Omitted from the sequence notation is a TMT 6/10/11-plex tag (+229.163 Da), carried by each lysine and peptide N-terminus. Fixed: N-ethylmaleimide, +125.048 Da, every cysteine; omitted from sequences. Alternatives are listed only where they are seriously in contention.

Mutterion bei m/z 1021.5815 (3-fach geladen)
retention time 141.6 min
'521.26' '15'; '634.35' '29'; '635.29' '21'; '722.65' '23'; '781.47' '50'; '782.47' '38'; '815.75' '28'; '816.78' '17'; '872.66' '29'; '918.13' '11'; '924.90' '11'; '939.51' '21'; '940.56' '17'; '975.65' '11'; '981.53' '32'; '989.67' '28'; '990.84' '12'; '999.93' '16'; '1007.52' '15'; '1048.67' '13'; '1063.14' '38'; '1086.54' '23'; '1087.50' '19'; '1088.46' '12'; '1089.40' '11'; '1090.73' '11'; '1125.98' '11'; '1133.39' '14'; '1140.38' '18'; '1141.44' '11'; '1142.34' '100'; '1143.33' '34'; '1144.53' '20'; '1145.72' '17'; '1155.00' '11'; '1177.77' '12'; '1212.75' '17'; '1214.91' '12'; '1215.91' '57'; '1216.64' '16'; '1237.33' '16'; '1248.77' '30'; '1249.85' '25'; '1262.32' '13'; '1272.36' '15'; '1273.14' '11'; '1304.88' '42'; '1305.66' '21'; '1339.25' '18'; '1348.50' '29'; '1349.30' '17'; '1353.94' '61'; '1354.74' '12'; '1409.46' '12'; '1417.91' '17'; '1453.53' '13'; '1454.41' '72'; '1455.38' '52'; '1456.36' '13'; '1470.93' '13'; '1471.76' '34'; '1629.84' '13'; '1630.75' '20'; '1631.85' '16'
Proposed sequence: QYLFPETLVIGEKFPMAAISPPR
Confidence: 90%
PTMs: only the fixed ones; Molecular formula: C139[13C]8H230N30[15N]2O36S; Share of listed intensity explained: 16%; From protein: Alpha-1,6-mannosyl-glycoprotein 2-beta-N-acetylglucosaminyltransferase (Mgat2, Q921V5); Measured neutral mass: 3061.723 Da; Stretches of unproven order: Q1-Y2, P5-E6, T7-I10, G11-E12, P15-R23
Identified fragments: y9 939.51; y10 1086.54; y11++ 722.65; y13 1629.84; y13++ 815.75; b2 521.26; b3 634.35; b4 781.47; b6 1007.52; y10 M+1 1087.50

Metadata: The material is from Mus musculus. Cleavage enzyme: trypsin. Fragmentation was carried out by CID, with LTQ Orbitrap Velos as the instrument. Fragment m/z values are accurate only to about 0.5.